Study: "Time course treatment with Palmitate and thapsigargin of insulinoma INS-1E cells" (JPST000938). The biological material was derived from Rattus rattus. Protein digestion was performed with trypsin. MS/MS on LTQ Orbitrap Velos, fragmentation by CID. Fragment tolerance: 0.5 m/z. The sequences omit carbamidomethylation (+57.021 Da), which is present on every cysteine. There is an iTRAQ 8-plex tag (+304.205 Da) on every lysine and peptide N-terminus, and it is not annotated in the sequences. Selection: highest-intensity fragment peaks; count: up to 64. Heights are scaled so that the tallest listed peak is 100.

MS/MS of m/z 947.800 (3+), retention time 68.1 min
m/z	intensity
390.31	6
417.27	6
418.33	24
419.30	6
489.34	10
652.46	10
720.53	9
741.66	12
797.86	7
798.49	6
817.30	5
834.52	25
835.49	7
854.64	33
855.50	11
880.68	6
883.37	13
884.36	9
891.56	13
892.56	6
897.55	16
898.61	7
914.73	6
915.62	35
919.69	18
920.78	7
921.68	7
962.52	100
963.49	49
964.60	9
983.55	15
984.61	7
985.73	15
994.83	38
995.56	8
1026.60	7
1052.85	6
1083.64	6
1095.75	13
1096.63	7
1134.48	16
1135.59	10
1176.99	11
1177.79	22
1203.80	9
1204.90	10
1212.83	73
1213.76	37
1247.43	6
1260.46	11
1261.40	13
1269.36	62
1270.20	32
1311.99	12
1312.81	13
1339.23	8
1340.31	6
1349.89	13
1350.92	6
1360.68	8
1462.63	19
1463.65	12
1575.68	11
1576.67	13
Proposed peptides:
  IAYSDEVRNELLGDAGNSSENQR [99%]
PTMs: only the fixed ones
Calculated mass: 2840.3843 Da
Explained intensity: 56%
Backbone bonds with an ion: 15 of 22
Precursor neutral mass: 2840.378 Da
Order not fixed by the main ion series: S4-D5, R8-E10, S18-E20, N21-R23
Peak identities:
| m/z | ion |
|---|---|
| 390.31 | a1 |
| 417.27 | y3 |
| 418.33 | b1 |
| 419.30 | b1 M+1 |
| 489.34 | b2 |
| 652.46 | b3 |
| 720.53 | y6 |
| 741.66 | b10++ |
| 797.86 | b11++ |
| 817.30 | y7-NH3 |
| 834.52 | y7 |
| 835.49 | y7 M+1 |
| 854.64 | b5 or b12++ |
| 880.68 | y16++ |
| 883.37 | b13++ |
| 891.56 | y8 |
| 892.56 | y8 M+1 |
| 962.52 | y9 |
| 963.49 | y9 M+1 |
| 983.55 | b6 |
| 984.61 | b6 M+1 |
| 985.73 | y18-H2O++ |
| 994.83 | y18++ |
| 995.56 | b16-H2O++ |
| 1095.75 | y20++ |
| 1134.48 | y11 |
| 1135.59 | y11 M+1 |
| 1176.99 | y21++ |
| 1203.80 | y22-H2O++ |
| 1212.83 | y22++ |
| 1261.40 | b21-H2O++ |
| 1360.68 | y13 |